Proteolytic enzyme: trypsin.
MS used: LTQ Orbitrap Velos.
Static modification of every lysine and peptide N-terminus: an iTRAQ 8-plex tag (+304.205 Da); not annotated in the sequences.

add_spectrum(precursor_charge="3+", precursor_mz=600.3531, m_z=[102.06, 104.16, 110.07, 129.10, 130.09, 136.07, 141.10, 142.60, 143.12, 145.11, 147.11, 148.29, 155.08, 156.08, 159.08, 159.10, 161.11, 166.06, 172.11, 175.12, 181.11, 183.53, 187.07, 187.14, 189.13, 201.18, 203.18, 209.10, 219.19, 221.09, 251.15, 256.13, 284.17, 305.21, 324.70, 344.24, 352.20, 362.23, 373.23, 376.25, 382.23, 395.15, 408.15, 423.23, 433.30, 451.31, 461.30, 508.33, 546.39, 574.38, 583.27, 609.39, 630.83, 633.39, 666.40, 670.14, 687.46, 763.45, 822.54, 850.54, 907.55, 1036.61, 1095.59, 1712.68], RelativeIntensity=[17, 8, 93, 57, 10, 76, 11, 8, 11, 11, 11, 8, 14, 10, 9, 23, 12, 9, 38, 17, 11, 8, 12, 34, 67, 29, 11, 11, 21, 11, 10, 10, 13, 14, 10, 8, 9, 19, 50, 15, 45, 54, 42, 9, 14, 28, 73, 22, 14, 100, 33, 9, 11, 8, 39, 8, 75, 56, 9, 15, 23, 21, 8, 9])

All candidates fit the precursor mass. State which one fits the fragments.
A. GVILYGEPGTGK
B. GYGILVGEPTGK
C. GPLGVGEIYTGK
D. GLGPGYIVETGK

Answer A: GVILYGEPGTGK. Matching the b and y ions to the spectrum gives 13 for A, 5 for B, 4 for C and 4 for D.

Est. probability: 99%
Labelled peaks: y1 = 451.31; y2 = 508.33; y3 = 609.39; y4 = 666.40; y5 = 763.45; y5^2 = 382.23; b1 = 362.23; b2 = 461.30; b3 = 574.38; b4 = 687.46; b5 = 850.54; b6 = 907.55; b7 = 1036.61; y4-H2O^2 = 324.70; y5-H2O^2 = 373.23; a2 = 433.30; a3 = 546.39; PG internal = 155.08; GT internal = 159.08; PGT internal = 256.13; imm. E = 102.06; imm. Y = 136.07; cleaved tag = 305.21